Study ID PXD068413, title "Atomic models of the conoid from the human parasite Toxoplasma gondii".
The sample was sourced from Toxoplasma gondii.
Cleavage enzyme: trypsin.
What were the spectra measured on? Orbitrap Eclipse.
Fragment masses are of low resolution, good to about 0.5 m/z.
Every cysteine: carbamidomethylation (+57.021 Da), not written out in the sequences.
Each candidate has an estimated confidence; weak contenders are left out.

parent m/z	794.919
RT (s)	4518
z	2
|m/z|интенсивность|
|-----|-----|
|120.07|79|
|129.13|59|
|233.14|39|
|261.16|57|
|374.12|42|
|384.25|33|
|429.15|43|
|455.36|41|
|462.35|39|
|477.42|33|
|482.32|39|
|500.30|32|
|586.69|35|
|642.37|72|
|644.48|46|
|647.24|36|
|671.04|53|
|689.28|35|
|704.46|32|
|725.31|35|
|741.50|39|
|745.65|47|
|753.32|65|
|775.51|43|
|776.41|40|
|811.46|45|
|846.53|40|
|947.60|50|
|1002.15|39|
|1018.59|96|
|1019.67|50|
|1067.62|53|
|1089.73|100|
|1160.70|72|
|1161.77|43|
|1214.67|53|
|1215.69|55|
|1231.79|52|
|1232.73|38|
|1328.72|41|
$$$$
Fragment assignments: b6 429.15; y4 462.35; b7-18 482.32; b7 500.30; b9 642.37; y6 704.46; y7 775.51; y8 846.53; y9 947.60; y10 1018.59; y10 13C 1019.67; y11 1089.73; y12 1160.70; y12 13C 1161.77; b15 1214.67; y13 1231.79; y13 13C 1232.73
Matches:
  GSAAAAAAATAALESISR (very high, 99%)
Chemical formula: C65H113N21O25
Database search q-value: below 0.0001
Measured neutral mass: 1587.823 Da
Order not fixed by the main ion series: G1-A5, L13-E14, I16-R18